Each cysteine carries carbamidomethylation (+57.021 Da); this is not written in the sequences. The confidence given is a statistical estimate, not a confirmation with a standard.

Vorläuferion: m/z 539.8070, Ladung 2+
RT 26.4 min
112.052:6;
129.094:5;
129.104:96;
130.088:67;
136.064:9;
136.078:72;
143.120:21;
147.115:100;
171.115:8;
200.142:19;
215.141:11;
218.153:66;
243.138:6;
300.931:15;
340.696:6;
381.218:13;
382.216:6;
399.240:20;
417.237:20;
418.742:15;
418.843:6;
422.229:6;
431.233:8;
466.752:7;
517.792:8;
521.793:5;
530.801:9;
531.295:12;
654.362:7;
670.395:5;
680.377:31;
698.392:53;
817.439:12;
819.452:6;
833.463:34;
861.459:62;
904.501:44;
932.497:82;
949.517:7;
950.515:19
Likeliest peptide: LERPTTYAK - 99%
Modified residues: none
Molecular formula: C48H79N13O15
Monoisotopic mass: 1077.5819 Da
Precursor mass error: +16.3 ppm
Share of listed intensity explained: 85%
Backbone bonds with an ion: 5 of 8
Protein: Peptide ABC transporter substrate-binding protein (oppA, A0A1D2KMJ9)
Position in protein: 175-183
Taxon: Brochothrix thermosphacta
Measured neutral mass: 1077.599 Da
Marked peaks:
112.052:6 (none);
129.094:5 (none);
129.104:96 (y1-H2O);
130.088:67 (y1-NH3);
136.064:9 (none);
136.078:72 (imm. Y);
143.120:21 (none);
147.115:100 (y1);
171.115:8 (none);
200.142:19 (y2-H2O);
215.141:11 (a2);
218.153:66 (y2);
243.138:6 (b2);
300.931:15 (none);
340.696:6 (b6-H2O++);
381.218:13 (y3);
382.216:6 (b3-NH3);
399.240:20 (b3);
417.237:20 (none);
418.742:15 (y7++);
418.843:6 (none);
422.229:6 (b7-H2O++);
431.233:8 (b7++);
466.752:7 (b8++);
517.792:8 (none);
521.793:5 (none);
530.801:9 (prec-H2O++);
531.295:12 (prec-NH3++);
654.362:7 (none);
670.395:5 (a6);
680.377:31 (b6-H2O);
698.392:53 (b6);
817.439:12 (none);
819.452:6 (y7-NH3);
833.463:34 (a7);
861.459:62 (b7);
904.501:44 (a8);
932.497:82 (b8);
949.517:7 (none);
950.515:19 (none)

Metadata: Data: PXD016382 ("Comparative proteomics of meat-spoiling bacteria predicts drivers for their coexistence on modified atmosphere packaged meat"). Sample details: material: bacterial cells; medium: meat simulation medium; time: exponential growth phase. Cleaved with trypsin. MS2 spectra: HCD, acquired on Q Exactive HF-X.